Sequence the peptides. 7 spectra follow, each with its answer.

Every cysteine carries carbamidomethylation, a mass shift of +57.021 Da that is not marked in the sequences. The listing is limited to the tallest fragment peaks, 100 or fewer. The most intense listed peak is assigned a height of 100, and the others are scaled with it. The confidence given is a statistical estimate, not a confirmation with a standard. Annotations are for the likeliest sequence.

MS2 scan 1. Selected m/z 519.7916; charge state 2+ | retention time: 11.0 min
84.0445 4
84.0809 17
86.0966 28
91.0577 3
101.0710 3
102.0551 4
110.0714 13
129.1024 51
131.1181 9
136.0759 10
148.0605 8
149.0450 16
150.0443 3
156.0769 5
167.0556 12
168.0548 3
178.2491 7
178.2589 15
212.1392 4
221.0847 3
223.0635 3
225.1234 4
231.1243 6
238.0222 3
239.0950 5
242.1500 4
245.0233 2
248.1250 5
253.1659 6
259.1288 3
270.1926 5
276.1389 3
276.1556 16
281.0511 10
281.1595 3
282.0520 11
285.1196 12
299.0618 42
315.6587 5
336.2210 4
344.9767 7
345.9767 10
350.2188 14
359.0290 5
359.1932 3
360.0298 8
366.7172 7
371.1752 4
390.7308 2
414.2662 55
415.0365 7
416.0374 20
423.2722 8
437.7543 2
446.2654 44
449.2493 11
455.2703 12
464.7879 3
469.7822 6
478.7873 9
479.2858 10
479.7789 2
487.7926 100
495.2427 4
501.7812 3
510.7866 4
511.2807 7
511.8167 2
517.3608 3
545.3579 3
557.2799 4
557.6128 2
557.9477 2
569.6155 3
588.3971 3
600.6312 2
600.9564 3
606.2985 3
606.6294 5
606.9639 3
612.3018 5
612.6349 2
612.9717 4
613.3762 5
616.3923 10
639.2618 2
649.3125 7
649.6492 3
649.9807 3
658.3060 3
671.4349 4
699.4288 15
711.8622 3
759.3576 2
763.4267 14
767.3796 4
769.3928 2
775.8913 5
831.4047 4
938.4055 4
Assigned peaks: 84.0445 immonium E-H2O, 84.0809 immonium K-NH3, 86.0966 immonium L/I, 102.0551 immonium E, 148.0605 y1+, 253.1659 b2-NH3+, 259.1288 y2-NH3+, 270.1926 b2+, 276.1556 y2+, 359.1932 y3-CH4SO+, 437.7543 b7-NH3++, 446.2654 b7++, 487.7926 precursor-CH4SO++, 510.7866 precursor-H2O++, 511.2807 precursor-NH3++, 517.3608 a4+, 545.3579 b4+, 588.3971 a5+, 616.3923 b5+, 699.4288 b6-CH4SO+, 763.4267 b6+, 769.3928 y6+
Putative IDs:
* IRKFAM[Oxidation]KE 99%
Modifications: oxidation on M6
Calculated monoisotopic mass: 1037.5692 Da
Bonds covered: 5 of 7

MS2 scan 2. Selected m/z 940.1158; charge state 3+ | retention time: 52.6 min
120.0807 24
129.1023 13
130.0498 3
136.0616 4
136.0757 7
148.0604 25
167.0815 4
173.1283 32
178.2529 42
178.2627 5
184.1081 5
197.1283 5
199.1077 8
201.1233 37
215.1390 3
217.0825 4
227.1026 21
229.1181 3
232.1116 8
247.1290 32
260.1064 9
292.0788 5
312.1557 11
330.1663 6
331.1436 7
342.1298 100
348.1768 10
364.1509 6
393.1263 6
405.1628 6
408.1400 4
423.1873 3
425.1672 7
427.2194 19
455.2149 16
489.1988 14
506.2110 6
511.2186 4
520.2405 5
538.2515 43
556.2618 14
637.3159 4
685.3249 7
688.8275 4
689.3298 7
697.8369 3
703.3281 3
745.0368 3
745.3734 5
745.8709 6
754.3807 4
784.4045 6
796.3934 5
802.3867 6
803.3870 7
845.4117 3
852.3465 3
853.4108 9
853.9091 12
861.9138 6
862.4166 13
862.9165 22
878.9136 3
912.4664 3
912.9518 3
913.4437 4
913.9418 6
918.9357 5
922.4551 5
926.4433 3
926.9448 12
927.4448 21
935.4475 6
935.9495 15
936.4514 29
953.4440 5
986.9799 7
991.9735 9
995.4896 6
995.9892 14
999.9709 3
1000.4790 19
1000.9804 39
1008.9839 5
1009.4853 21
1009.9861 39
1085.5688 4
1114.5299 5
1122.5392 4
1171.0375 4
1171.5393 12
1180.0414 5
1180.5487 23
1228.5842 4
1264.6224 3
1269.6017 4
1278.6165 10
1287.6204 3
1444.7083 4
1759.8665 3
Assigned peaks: 120.0807 immonium F, 130.0498 y1-H2O+, 148.0604 y1+, 229.1181 y2-H2O+, 232.1116 a2+, 247.1290 y2+, 260.1064 b2+, 330.1663 y3-H2O+, 331.1436 b3+, 342.1298 internal PED, 348.1768 y3+, 364.1509 internal TDF, 393.1263 internal TCM, 405.1628 internal CMI, 455.2149 internal PEDI, 489.1988 internal FPED, 506.2110 internal LTCM, 511.2186 internal TDFF, 556.2618 internal PEDIT, 688.8275 b12-NH3++, 689.3298 b12-NH3++ isotope, 784.4045 b7-NH3+, 802.3867 y7+, 861.9138 b15++, 926.4433 b16-H2O++, 926.9448 b16-NH3++, 927.4448 b16-NH3++ isotope, 935.4475 b16++, 999.9709 b17-H2O++, 1000.4790 b17-NH3++, 1000.9804 b17-NH3++ isotope, 1008.9839 b17++, 1085.5688 b10-NH3+, 1114.5299 y19-NH3++, 1171.0375 b20-NH3++, 1180.5487 y20++
Putative IDs:
* QMAKDKVSLTCMITDFFPEDITVE 90%
Modifications: only the fixed ones
Calculated monoisotopic mass: 2817.3275 Da
Bonds covered: 9 of 23

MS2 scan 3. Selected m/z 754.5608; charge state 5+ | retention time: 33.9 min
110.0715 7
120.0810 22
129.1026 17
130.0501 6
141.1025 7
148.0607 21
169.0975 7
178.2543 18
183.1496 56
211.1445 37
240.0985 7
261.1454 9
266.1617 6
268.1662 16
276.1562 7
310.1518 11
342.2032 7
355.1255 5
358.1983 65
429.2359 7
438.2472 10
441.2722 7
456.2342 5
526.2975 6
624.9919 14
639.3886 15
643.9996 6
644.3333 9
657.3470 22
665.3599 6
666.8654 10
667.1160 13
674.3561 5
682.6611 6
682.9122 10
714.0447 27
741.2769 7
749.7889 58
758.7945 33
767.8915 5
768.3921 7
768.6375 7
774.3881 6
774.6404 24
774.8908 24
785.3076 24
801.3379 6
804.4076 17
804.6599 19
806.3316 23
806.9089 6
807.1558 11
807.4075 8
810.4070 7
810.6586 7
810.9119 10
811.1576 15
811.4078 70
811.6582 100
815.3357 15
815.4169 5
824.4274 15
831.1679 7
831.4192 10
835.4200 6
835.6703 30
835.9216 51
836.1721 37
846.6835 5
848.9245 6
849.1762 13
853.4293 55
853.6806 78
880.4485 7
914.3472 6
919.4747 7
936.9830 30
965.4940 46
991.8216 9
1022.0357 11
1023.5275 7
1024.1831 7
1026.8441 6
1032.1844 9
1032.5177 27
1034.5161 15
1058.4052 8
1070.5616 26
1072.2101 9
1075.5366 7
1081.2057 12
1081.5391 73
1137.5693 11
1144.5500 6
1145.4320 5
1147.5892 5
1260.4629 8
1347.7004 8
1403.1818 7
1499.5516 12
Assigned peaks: 110.0715 immonium H, 130.0501 y1-H2O+, 148.0607 y1+, 240.0985 b2-NH3+, 268.1662 internal PLG, 276.1562 y2+, 342.2032 internal LLD, 355.1255 b3-NH3+, 429.2359 internal SLLD, 526.2975 y4+, 624.9919 y16+++, 643.9996 y17+++, 644.3333 y17+++ isotope, 674.3561 y11++, 714.0447 y19+++, 749.7889 b14-H2O++, 758.7945 b14++, 774.3881 y6-NH3+, 806.3316 b15-H2O++, 815.3357 b15++, 815.4169 y14-H2O++, 824.4274 y14++, 919.4747 y7+, 936.9830 y16++, 965.4940 y17++, 1022.0357 y18++, 1070.5616 y19++, 1147.5892 y9+, 1347.7004 y11+, 1499.5516 b14-NH3+
Putative IDs:
* QQDSGSEPRGDEDDIPLGPQSNVSLLDQHQHLKE 90%
Modifications: none
Calculated monoisotopic mass: 3767.7623 Da
Bonds covered: 12 of 33

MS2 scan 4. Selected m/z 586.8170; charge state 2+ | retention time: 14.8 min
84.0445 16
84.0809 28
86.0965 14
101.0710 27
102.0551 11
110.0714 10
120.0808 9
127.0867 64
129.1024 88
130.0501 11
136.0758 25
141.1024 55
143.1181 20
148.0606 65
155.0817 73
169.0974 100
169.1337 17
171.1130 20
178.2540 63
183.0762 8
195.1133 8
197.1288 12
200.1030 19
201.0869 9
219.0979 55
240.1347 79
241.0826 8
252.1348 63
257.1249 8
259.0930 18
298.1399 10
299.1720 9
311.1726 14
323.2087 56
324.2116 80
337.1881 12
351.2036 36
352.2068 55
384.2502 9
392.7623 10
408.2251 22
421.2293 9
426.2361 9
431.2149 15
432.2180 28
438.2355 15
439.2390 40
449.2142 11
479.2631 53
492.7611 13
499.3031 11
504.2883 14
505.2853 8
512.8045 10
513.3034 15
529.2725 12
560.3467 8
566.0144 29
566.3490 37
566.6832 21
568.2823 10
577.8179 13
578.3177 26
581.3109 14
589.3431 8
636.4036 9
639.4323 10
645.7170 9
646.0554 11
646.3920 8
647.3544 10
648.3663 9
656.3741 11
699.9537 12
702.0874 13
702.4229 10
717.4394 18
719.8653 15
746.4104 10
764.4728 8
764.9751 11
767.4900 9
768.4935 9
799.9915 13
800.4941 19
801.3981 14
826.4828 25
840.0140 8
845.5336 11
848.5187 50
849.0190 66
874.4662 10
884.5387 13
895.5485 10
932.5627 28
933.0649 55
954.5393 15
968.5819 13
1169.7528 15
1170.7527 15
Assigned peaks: 84.0445 immonium E-H2O, 84.0809 immonium K-NH3, 86.0965 immonium L/I, 101.0710 immonium Q, 102.0551 immonium E, 130.0501 y1-H2O+, 143.1181 a2+, 148.0606 y1+, 171.1130 b2+, 201.0869 y2-H2O+, 219.0979 y2+, 299.1720 b3+, 492.7611 y9-H2O++, 504.2883 b10-H2O++, 577.8179 precursor-H2O++, 746.4104 y7+, 826.4828 b8+, 874.4662 y8+, 954.5393 b9+
Putative IDs:
* VAQQKSLAQAE 90%
Modifications: none
Calculated monoisotopic mass: 1171.6197 Da
Bonds covered: 6 of 10

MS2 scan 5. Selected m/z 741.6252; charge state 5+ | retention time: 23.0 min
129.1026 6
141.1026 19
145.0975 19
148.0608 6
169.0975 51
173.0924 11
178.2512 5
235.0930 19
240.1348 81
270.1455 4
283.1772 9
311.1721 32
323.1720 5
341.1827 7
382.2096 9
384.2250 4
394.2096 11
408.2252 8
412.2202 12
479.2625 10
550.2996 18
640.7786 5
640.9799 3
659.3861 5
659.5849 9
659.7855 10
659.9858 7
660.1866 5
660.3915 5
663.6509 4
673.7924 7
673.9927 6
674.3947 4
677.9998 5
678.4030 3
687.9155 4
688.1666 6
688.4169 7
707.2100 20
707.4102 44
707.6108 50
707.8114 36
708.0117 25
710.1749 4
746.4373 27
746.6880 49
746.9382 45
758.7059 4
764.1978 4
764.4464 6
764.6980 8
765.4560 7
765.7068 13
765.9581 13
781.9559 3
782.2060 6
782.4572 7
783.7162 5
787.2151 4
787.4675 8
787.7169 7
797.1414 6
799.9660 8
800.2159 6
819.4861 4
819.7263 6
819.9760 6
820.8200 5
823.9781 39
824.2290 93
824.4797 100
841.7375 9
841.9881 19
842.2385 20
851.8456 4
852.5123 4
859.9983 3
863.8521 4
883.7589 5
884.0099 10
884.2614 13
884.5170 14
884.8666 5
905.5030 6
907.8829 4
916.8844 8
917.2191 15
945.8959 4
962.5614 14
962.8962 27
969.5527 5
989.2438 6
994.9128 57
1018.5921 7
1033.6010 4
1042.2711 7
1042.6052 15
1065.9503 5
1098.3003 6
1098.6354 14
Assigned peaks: 145.0975 a2+, 148.0608 y1+, 173.0924 b2+, 235.0930 y2+, 270.1455 b3+, 323.1720 b4-H2O+, 341.1827 b4+, 384.2250 a5+, 394.2096 b5-H2O+, 412.2202 b5+, 707.2100 y37^5, 707.4102 y37^5 isotope, 707.6108 y37^5 2nd isotope, 707.8114 y37^5 3rd isotope, 765.4560 b24+++, 797.1414 y24+++, 820.8200 y25+++, 884.5170 b19++, 962.5614 y29+++, 962.8962 y29+++ isotope, 994.9128 y30+++, 1018.5921 y31+++, 1042.2711 y32+++, 1042.6052 y32+++ isotope, 1065.9503 y33+++, 1098.3003 y34+++, 1098.6354 y34+++ isotope
Putative IDs:
* TAPAAPAAAPPAEKAPVKKKAAKKAGGTPRKASGPPVSE 90%
Modifications: none
Calculated monoisotopic mass: 3703.0897 Da
Bonds covered: 15 of 38

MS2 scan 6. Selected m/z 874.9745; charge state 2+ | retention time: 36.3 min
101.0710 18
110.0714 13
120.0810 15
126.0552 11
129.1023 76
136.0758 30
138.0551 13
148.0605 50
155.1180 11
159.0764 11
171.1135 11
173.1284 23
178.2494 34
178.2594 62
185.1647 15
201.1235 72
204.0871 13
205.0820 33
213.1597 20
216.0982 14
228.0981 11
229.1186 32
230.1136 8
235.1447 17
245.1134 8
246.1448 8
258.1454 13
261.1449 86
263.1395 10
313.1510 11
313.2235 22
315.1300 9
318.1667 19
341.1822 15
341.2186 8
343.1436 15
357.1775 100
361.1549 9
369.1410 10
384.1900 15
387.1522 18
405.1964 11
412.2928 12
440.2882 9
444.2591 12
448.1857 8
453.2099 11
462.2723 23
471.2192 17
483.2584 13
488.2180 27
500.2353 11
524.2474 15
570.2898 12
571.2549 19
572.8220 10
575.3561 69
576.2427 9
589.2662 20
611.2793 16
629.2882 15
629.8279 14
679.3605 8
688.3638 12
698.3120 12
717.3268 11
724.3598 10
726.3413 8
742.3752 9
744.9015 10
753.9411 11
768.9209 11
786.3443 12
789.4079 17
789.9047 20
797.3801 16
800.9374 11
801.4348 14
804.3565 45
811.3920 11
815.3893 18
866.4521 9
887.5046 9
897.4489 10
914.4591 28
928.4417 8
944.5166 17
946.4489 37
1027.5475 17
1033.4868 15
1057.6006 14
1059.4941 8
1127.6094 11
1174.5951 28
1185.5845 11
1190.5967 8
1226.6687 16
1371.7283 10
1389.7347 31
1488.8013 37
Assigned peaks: 101.0710 immonium Q, 136.0758 immonium Y, 148.0605 y1+, 235.1447 a2+, 258.1454 internal GLS, 261.1449 y2+, 263.1395 b2+, 313.1510 internal PSQ, 313.2235 internal KAL, 412.2928 internal VKAL, 444.2591 b8++, 462.2723 b4+, 483.2584 internal PSQGL, 570.2898 internal PSQGLS, 572.8220 b11++, 575.3561 b5+, 744.9015 b15++, 866.4521 precursor-NH3++, 887.5046 b8+, 944.5166 b9+, 1057.6006 b10+, 1127.6094 b11-NH3+, 1174.5951 y12+, 1371.7283 b14-H2O+, 1389.7347 b14+, 1488.8013 b15+
Putative IDs:
* YVKALPSQGLSSSAVLE 99%
Modifications: none
Calculated monoisotopic mass: 1747.9356 Da
Bonds covered: 10 of 16

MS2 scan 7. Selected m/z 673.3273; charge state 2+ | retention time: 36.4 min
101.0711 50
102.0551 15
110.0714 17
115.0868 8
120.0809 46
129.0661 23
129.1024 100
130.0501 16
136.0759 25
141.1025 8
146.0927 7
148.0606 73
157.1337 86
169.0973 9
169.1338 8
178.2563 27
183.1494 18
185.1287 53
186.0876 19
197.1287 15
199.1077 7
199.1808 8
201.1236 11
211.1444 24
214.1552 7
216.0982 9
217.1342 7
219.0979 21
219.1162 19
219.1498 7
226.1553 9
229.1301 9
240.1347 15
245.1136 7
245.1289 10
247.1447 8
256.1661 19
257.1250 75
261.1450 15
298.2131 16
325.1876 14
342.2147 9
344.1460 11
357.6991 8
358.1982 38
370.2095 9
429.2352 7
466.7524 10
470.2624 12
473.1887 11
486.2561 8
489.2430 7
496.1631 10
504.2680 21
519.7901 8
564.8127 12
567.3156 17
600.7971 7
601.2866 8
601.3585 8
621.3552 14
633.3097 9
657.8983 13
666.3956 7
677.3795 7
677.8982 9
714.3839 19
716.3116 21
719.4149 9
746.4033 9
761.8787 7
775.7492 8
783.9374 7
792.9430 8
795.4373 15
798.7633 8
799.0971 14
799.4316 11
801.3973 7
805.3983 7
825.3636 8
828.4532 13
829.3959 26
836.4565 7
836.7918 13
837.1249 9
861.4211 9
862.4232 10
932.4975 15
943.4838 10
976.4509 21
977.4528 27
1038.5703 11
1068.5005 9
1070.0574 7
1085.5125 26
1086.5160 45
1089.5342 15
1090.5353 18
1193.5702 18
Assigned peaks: 101.0711 a2+, 102.0551 immonium E, 129.0661 b2+, 130.0501 y1-H2O+, 148.0606 y1+, 229.1301 a3+, 257.1250 b3+, 261.1450 y2+, 342.2147 a4+, 344.1460 internal IDD, 370.2095 b4+, 473.1887 internal DDLE, 486.2561 y4-H2O+, 504.2680 y4+, 633.3097 y5+, 825.3636 b8-NH3+, 861.4211 y7+, 862.4232 y7+ isotope, 976.4509 y8+, 1085.5125 b10+, 1089.5342 y9+, 1090.5353 y9+ isotope
Putative IDs:
* AGQIDDLEKDIE 99%
Modifications: none
Calculated monoisotopic mass: 1344.6409 Da
Bonds covered: 8 of 11

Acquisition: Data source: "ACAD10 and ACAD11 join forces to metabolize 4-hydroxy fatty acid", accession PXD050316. Species of origin: Homo sapiens. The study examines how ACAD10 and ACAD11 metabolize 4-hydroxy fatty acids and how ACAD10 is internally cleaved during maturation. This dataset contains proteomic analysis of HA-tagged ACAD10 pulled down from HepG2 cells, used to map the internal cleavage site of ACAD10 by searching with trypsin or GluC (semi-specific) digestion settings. Experimental condition: material: cell lysate affinity pull-down; extract: anti-HA pull-down. The peptides result from digestion with Glu-C. Data were collected with HCD fragmentation on Orbitrap Fusion Lumos.